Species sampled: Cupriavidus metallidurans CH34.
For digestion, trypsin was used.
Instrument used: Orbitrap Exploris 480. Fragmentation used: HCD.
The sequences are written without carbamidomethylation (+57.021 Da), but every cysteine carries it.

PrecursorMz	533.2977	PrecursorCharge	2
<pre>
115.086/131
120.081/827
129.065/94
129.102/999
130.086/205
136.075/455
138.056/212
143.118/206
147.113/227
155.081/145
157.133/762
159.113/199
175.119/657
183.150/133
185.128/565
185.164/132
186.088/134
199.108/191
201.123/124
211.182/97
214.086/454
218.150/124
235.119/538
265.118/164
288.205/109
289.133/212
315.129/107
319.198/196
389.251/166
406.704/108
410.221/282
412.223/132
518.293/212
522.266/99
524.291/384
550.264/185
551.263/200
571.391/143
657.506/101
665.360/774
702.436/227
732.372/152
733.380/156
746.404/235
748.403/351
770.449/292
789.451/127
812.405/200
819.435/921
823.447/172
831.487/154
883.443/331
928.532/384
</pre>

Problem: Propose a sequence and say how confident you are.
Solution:
- HPEMGLLLR (99%)

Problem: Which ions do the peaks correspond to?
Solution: 175.119 y1 | 288.205 y2 | 571.391 y5 | 702.436 y6 | 831.487 y7 | 928.532 y8 | 235.119 b2 | 524.291 precursor-H2O^2

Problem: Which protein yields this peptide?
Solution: Leucine/isoleucine/valine transporter subunit, periplasmic-binding component of ABC superfamily (livK1, Q1LKG9), residues 232 to 240.